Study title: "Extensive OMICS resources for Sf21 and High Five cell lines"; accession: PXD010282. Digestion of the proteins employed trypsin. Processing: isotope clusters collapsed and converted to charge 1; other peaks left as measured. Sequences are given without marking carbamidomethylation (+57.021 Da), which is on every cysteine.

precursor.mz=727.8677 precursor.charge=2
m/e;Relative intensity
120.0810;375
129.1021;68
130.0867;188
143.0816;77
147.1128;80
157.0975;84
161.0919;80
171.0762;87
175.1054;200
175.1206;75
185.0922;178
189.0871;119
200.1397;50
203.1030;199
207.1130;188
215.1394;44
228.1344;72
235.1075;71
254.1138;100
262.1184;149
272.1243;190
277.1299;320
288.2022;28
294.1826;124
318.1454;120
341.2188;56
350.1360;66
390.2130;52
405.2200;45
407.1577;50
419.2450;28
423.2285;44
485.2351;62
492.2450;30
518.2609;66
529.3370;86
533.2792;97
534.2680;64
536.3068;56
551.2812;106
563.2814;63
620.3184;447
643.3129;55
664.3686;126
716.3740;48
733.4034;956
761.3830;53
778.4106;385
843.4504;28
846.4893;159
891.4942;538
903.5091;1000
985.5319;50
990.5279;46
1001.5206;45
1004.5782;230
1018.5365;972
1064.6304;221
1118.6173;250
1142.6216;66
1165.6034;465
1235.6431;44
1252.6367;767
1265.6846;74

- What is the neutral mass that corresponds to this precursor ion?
  1453.721 Da, found by subtracting 1.00728 from the m/z and multiplying the difference by 2.

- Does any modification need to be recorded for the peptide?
  Negative.

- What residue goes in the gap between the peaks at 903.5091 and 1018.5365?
  The interval measures 115.0274 and matches aspartate (D), residue mass 115.0269.

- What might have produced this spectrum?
  TTSFDGILSNMIR
Posterior probability: 0.99
Alternative assignments: n/a

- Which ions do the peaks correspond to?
  175.1206 [y1] | 288.2022 [y2] | 419.2450 [y3] | 620.3184 [y5] | 733.4034 [y6] | 846.4893 [y7] | 903.5091 [y8] | 1018.5365 [y9] | 1165.6034 [y10] | 1252.6367 [y11] | 203.1030 [b2] | 716.3740 [y6-NH3] | 185.0922 [b2-H2O] | 272.1243 [b3-H2O] | 175.1054 [a2] | 161.0919 [int(TS-CO)] | 171.0762 [int(TS-H2O)] | 189.0871 [int(TS)] | 207.1130 [int(SF-CO)] | 235.1075 [int(SF)] | 350.1360 [int(SFD)] | 407.1577 [int(SFDG)] | 120.0810 [imm(F)]

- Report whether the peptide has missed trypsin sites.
  No missed sites.

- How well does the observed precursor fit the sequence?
  Calculation gives m/z 727.8690, hence an error of -1.8 ppm.

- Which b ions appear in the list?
  b2.